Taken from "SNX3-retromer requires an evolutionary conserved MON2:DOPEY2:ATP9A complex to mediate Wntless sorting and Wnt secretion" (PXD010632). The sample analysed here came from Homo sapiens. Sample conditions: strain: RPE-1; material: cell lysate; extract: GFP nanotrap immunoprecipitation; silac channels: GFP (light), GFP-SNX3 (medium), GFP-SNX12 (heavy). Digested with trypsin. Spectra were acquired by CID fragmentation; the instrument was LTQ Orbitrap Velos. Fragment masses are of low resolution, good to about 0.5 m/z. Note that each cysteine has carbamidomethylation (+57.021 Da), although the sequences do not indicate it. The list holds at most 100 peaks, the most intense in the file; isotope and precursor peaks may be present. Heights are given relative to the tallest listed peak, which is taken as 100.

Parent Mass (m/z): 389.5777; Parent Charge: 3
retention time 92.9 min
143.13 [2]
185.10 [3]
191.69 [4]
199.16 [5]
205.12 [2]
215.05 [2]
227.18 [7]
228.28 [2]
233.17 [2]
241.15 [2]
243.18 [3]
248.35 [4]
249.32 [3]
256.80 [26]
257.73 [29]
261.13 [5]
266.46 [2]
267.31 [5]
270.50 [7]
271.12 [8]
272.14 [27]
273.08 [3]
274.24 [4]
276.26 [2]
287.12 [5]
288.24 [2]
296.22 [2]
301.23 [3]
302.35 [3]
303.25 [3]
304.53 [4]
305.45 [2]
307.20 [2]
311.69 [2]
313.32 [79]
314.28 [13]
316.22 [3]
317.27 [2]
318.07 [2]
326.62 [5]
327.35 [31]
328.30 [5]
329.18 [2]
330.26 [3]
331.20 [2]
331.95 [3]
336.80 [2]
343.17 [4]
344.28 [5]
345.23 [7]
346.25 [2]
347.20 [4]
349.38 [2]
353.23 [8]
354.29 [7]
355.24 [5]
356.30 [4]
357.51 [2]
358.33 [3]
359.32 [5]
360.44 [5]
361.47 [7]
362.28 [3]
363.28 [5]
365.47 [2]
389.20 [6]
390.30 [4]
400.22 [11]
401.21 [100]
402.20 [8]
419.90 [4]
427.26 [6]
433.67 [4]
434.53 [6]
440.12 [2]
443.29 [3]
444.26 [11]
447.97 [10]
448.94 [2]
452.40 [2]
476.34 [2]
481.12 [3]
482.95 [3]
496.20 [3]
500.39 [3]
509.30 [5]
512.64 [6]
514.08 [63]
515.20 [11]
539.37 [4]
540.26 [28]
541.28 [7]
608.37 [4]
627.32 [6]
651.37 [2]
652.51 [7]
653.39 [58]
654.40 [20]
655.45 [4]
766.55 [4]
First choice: FR(+10.01)LILIESR(+10.01), 0.99
Elemental formula: C41[13C]12H91N7[15N]8O13 | Precursor error: +2.3 ppm | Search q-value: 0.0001 | Protein match: Small ribosomal subunit protein uS15 (RPS13, P62277) | Protein positions: 113-121 | Species: Homo sapiens | Neutral mass: 1165.711 Da | Stretches of unproven order: F1-I4
Fragment matches:
mz,ion
185.10,y1+
257.73,y4++
272.14,y2+
327.35,b5++
401.21,y3+
402.20,y3+ iso1
514.08,y4+
515.20,y4+ iso1
540.26,b4+
541.28,b4+ iso1
627.32,y5+
653.39,b5+
654.40,b5+ iso1
766.55,b6+